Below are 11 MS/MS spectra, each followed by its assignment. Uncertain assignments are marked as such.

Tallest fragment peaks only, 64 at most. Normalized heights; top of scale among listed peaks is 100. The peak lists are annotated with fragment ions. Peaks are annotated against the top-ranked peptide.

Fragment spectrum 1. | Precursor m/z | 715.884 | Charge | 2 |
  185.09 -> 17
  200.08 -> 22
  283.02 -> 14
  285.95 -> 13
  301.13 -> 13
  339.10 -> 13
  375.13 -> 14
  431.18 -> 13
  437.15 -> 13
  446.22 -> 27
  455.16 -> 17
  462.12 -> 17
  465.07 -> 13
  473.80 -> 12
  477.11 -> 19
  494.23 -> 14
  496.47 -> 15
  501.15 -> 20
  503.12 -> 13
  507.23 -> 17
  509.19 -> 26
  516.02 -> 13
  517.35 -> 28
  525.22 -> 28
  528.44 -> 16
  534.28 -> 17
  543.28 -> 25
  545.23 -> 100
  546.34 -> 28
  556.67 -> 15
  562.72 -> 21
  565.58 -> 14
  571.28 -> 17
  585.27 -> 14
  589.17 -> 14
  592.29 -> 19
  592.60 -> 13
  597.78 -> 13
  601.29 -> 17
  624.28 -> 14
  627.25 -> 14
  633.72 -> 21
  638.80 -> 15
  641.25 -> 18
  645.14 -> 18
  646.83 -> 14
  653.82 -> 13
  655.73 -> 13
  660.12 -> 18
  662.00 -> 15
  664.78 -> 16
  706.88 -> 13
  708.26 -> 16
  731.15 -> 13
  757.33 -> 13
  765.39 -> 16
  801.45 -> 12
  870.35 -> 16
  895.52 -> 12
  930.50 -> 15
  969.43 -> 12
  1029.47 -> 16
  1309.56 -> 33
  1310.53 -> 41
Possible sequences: no peptide assigned
Measured neutral mass: 1429.753 Da

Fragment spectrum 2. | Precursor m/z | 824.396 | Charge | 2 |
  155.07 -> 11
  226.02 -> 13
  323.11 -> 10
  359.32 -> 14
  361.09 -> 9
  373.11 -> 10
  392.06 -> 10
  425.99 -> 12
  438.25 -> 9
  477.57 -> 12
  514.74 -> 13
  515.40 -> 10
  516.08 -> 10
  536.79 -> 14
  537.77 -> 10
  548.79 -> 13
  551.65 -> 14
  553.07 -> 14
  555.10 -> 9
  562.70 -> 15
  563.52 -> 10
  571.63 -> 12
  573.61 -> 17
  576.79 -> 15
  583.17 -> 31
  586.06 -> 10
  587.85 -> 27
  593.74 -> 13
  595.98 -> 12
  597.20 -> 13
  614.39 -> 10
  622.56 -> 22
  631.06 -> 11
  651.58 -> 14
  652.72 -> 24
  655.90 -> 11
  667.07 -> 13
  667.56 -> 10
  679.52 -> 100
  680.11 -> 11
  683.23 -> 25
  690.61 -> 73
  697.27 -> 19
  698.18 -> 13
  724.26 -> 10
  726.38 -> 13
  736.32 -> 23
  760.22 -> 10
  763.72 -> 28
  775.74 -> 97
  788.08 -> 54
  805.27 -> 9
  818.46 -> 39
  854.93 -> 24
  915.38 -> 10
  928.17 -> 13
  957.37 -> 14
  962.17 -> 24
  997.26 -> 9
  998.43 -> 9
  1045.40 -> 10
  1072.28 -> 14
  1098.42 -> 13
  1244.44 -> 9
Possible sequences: not identified
Measured neutral mass: 1646.777 Da

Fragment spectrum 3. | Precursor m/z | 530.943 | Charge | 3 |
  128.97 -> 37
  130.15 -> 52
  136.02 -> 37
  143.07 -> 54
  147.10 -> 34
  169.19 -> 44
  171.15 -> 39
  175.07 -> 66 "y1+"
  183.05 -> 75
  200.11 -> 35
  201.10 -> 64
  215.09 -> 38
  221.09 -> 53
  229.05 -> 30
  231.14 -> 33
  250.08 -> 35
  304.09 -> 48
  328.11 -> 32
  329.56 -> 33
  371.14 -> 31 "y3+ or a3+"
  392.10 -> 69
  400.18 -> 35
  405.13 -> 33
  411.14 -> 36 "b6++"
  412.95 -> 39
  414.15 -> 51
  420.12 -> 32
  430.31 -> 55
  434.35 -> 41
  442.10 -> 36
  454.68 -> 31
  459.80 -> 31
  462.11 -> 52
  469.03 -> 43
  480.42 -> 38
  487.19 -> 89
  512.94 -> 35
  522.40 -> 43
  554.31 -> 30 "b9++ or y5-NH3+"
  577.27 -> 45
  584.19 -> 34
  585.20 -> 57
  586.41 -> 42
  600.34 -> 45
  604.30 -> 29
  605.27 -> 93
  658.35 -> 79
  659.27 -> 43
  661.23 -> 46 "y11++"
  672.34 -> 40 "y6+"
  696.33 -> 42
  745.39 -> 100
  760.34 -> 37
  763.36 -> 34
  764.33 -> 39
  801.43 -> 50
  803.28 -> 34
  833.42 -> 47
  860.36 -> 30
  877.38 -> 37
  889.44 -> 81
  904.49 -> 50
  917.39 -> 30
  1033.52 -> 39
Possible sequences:
1) NRQNFC(cam)VTSLPVR (0.55)
2) anything else (0.45)
Measured neutral mass: 1589.807 Da

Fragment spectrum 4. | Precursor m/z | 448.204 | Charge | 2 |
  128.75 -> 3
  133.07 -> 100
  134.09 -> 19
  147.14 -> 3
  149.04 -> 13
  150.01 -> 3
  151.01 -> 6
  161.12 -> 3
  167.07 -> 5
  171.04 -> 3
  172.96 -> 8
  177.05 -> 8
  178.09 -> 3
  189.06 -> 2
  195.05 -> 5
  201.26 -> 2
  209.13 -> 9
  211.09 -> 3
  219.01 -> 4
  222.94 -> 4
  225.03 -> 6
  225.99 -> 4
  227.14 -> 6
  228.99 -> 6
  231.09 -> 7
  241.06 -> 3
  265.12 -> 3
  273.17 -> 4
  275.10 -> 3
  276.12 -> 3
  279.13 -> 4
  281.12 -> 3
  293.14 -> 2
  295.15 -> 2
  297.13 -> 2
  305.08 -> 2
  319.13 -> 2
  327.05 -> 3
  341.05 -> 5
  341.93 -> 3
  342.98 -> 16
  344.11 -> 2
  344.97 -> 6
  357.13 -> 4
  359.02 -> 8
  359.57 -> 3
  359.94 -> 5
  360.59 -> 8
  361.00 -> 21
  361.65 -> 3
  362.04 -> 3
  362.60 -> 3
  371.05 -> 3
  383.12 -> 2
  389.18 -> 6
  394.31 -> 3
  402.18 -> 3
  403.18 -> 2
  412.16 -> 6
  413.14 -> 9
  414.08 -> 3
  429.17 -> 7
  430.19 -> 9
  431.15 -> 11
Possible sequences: unknown
Measured neutral mass: 894.393 Da

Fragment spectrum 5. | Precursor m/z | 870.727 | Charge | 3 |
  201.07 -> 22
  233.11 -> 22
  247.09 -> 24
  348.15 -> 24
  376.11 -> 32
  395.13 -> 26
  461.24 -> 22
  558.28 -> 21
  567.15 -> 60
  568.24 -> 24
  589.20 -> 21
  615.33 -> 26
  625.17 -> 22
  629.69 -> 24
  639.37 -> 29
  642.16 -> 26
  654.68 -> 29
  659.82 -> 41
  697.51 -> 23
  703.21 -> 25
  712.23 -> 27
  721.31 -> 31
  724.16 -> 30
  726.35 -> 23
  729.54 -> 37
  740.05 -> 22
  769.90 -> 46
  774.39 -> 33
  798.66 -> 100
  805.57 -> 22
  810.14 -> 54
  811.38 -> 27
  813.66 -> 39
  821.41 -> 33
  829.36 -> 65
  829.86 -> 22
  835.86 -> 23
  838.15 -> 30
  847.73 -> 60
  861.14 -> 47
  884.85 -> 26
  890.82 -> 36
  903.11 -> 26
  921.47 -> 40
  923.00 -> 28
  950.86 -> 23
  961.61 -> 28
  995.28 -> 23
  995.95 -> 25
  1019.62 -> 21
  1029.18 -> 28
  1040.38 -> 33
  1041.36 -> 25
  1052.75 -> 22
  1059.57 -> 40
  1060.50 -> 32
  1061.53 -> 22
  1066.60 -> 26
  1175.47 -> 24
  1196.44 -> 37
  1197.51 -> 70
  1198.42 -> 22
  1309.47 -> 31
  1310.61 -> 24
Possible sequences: unidentified
Measured neutral mass: 2609.159 Da

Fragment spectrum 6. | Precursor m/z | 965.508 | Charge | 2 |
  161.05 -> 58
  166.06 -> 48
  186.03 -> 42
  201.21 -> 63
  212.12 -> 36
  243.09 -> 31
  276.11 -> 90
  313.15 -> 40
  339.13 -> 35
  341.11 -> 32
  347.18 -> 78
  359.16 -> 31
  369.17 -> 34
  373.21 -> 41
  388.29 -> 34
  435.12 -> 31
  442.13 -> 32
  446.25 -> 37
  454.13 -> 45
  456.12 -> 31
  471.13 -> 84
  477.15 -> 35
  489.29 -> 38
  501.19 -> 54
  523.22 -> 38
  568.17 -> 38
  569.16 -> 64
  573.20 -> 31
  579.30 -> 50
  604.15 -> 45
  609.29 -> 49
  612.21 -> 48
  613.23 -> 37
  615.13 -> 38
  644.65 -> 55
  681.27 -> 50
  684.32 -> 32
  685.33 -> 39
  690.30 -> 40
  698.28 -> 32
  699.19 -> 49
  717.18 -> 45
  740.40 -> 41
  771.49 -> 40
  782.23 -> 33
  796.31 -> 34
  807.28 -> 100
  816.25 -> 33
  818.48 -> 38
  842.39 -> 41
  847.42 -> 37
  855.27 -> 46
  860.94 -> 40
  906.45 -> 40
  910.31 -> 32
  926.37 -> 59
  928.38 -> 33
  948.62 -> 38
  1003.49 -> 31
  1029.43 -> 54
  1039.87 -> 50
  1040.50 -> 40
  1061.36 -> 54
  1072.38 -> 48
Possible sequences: unidentified
Measured neutral mass: 1929.001 Da

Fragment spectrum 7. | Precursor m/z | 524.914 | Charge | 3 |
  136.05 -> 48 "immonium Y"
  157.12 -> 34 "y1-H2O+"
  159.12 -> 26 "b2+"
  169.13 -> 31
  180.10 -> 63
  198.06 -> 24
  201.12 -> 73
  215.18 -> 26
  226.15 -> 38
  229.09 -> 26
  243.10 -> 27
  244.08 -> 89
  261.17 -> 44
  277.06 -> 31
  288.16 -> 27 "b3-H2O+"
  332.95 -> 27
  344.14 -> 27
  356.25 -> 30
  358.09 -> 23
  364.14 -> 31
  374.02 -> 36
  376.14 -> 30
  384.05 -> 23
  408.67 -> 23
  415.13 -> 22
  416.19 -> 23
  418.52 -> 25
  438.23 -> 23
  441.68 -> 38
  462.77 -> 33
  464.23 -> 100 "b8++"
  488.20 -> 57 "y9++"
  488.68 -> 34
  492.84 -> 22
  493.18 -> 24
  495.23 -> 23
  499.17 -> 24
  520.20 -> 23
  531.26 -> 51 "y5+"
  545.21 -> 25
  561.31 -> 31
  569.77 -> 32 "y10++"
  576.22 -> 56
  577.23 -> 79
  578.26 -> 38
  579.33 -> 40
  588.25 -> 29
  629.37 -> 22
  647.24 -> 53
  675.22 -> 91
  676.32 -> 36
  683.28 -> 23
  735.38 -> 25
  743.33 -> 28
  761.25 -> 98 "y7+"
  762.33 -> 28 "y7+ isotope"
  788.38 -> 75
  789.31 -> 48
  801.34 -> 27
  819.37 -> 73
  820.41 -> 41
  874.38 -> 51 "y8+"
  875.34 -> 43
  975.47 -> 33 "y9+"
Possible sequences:
1) ASFEYTIDDGNKGR (0.90)
Chemical formula: C67H101N19O25 | Calculated monoisotopic mass: 1571.7216 Da | Cleavages seen: 7 of 13 | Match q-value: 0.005 | Protein: Integrin, beta chain-like (Tery_1890, Q114C8) | Position in protein: 411-424 | Measured neutral mass: 1571.720 Da | Order not shown by the fragments: A1-S2, F3-E4, G10-R14

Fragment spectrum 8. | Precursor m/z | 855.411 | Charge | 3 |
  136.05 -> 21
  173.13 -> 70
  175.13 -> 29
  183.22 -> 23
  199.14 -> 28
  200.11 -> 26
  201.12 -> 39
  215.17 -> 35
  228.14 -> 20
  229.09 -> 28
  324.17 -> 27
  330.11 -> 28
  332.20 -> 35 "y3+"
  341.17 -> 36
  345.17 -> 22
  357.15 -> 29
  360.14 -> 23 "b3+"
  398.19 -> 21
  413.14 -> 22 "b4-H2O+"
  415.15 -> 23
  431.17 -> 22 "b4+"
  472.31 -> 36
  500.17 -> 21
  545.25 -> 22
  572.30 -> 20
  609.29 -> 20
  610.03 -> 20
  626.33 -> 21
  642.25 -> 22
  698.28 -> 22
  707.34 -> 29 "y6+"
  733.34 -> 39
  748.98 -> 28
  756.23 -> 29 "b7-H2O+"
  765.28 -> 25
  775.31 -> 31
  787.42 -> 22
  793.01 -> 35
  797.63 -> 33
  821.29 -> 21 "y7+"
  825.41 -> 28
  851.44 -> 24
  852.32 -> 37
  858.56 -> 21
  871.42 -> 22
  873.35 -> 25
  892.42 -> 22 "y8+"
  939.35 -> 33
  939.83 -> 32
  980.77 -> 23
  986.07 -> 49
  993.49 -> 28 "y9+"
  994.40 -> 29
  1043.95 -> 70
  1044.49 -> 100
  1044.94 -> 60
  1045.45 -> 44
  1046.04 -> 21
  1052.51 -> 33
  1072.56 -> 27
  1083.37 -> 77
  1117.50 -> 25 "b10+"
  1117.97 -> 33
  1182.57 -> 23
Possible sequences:
1) LMDALDDLDDVQNITANFDIANK (0.90)
Chemical formula: C109H174N28O41S | Calculated monoisotopic mass: 2563.2112 Da | Cleavages seen: 8 of 22 | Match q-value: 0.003 | Protein: Probable transcriptional regulatory protein Tery_2125 (Tery_2125, Q113G4) | Position in protein: 224-246 | Measured neutral mass: 2563.211 Da | Order not shown by the fragments: L1-D3, L5-D10, V11-I14, F18-I20, A21-K23

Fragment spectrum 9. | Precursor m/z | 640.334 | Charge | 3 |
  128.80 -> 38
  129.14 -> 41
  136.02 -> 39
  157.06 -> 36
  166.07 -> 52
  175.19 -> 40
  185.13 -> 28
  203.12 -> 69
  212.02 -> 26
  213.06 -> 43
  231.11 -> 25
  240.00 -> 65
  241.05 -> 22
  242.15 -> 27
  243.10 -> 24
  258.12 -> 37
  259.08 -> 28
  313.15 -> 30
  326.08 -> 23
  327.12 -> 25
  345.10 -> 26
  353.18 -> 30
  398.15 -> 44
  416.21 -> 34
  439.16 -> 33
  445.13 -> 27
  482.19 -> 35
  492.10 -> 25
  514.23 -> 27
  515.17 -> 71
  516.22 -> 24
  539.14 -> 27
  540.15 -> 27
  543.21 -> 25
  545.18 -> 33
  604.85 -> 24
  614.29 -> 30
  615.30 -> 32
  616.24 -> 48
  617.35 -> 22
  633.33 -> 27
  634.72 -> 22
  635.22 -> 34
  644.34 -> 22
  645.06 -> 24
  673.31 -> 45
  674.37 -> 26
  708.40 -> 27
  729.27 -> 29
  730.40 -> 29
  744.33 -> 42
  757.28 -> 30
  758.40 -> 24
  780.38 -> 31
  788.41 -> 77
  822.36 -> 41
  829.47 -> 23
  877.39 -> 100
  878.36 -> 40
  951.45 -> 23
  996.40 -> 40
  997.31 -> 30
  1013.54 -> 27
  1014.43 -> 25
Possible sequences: unknown
Measured neutral mass: 1917.980 Da

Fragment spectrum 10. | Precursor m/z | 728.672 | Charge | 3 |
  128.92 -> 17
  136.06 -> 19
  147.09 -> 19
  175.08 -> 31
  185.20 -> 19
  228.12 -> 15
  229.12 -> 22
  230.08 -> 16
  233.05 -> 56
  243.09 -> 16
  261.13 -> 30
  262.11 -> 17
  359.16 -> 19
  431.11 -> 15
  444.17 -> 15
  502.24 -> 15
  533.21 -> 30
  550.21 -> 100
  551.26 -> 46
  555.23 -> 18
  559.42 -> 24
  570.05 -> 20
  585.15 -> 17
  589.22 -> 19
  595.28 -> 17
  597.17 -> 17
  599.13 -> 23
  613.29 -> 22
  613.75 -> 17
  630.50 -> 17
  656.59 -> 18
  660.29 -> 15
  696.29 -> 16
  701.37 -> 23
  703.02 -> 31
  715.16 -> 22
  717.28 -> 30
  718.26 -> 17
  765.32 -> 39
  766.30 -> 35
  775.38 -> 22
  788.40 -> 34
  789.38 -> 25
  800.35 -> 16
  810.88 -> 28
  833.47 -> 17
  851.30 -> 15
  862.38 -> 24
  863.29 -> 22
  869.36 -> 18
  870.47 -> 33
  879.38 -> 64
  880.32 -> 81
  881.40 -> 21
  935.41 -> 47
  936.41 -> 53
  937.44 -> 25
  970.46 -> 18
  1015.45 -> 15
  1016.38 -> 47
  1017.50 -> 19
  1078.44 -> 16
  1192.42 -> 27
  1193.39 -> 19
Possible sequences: unknown
Measured neutral mass: 2182.994 Da

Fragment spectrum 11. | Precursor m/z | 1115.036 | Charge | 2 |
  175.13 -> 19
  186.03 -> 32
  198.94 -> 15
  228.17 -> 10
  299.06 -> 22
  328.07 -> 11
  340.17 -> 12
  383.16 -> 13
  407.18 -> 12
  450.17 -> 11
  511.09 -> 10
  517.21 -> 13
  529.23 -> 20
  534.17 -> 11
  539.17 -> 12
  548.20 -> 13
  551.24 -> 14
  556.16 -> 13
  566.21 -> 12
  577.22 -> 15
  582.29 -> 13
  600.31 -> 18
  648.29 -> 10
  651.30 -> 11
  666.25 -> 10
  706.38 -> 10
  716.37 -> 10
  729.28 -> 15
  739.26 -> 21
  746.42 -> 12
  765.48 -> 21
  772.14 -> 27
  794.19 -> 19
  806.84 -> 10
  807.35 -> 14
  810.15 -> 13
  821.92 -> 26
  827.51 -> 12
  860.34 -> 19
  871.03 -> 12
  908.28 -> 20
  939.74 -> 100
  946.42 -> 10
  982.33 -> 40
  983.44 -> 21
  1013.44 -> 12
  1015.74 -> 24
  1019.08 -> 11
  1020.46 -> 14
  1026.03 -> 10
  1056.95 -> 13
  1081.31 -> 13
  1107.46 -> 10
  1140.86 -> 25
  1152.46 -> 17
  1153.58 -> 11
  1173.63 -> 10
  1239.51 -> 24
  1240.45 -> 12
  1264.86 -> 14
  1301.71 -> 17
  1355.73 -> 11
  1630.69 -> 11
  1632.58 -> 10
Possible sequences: no reliable match
Measured neutral mass: 2228.057 Da

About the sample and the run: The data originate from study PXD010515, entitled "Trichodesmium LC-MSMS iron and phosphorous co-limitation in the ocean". The biological source of the sample is Trichodesmium erythraeum IMS101. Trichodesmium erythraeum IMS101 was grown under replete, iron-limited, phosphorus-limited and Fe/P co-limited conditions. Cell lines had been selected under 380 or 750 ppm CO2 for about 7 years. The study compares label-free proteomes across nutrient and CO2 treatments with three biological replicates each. Experimental condition: strain: IMS101. Digest: trypsin. Note that the instrument was Orbitrap Fusion. Fragments were measured at unit resolution, so match them within 0.5 m/z.